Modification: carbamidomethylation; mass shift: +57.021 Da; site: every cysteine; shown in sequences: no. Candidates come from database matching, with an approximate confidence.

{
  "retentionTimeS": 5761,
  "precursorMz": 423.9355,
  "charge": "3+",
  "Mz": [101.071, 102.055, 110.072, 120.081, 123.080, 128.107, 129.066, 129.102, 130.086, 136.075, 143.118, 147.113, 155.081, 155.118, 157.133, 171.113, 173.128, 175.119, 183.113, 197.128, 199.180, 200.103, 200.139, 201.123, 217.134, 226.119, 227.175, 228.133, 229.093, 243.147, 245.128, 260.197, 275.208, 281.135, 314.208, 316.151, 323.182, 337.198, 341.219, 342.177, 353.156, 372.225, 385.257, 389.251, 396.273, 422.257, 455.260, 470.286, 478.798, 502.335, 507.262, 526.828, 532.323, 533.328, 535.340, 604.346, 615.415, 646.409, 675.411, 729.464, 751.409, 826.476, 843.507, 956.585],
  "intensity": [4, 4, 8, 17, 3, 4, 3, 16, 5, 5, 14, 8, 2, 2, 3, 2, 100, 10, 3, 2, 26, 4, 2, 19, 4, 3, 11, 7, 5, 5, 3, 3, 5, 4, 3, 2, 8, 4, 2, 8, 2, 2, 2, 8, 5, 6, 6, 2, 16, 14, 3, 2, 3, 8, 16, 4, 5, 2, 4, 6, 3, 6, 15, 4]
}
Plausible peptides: {"SLILNNIINKK": "99%"}
Modifications: none | Chemical formula: C57H104N16O16 | Theoretical neutral mass: 1268.7816 Da | Precursor mass error: +2.4 ppm | Bonds covered: 9 of 10 | Residues the ladder does not order: S1-L2
Annotation: {"y1-H2O": 129.102, "y1-NH3": 130.086, "y1": 147.113, "a2": 173.128, "b2-H2O": 183.113, "internal LI-CO": 199.180, "internal LN-CO": 200.139, "b2": 201.123, "internal LI": 227.175, "internal LN": 228.133, "internal NN": 229.093, "internal NK": 243.147, "y2": 275.208, "b3": 314.208, "internal ILN": 341.219, "internal LNN": 342.177, "y3-NH3": 372.225, "y3": 389.251, "y7++": 422.257, "internal ILNN": 455.260, "y8-NH3++": 470.286, "y8++": 478.798, "y4": 502.335, "y9-NH3++": 526.828, "y9++": 535.340, "y5": 615.415, "y6": 729.464, "y7-NH3": 826.476, "y7": 843.507, "y8": 956.585}

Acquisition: Sample species: Homo sapiens. Sample details: strain: primary erythroid progenitor (CFU-E) cells; material: whole cell lysate; clinical group: healthy donor; treatment: unstimulated, growth factor deprived; method: label-free LC-MS/MS, Q Exactive. Digestion protease: trypsin. How were the ions fragmented? By HCD.